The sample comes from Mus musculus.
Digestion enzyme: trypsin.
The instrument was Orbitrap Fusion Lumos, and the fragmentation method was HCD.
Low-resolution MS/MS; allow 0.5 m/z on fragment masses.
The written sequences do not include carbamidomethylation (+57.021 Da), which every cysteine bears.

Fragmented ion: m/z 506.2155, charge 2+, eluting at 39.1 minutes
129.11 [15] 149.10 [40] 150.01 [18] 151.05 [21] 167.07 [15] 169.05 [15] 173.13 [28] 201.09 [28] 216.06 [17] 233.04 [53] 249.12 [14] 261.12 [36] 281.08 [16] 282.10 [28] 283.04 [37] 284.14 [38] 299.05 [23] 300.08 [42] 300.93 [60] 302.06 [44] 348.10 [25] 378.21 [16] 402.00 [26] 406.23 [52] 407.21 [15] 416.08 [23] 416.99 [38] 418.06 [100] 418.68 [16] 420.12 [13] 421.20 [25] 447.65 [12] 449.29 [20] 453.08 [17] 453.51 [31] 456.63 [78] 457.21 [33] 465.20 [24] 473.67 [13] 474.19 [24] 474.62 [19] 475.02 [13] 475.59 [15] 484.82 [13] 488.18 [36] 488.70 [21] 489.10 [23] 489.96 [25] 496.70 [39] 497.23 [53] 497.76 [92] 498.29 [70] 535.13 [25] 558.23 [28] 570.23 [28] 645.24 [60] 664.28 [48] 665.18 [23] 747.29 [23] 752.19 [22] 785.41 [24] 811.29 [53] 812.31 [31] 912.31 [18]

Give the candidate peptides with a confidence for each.
VTM(+15.99)EEACR (confidence 0.99)

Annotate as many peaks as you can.
173.13 [a2+] | 201.09 [b2+] | 348.10 [b3+] | 406.23 [y3+] | 407.21 [y3+ iso1] | 456.63 [y7++] | 497.23 [p-H2O++] | 535.13 [y4+] | 664.28 [y5+] | 665.18 [y5+ iso1] | 811.29 [y6+] | 812.31 [y6+ iso1] | 912.31 [y7+]

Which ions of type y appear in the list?
y3, y4, y5, y6 and y7.

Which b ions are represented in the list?
b2 and b3.

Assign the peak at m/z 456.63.
The peak at m/z 456.63 comes from y7++, that is, the last 7 residues (TMEEACR), charge 2+.

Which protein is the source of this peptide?
Choline-phosphate cytidylyltransferase A (Pcyt1a, P49586), residues 62 to 69.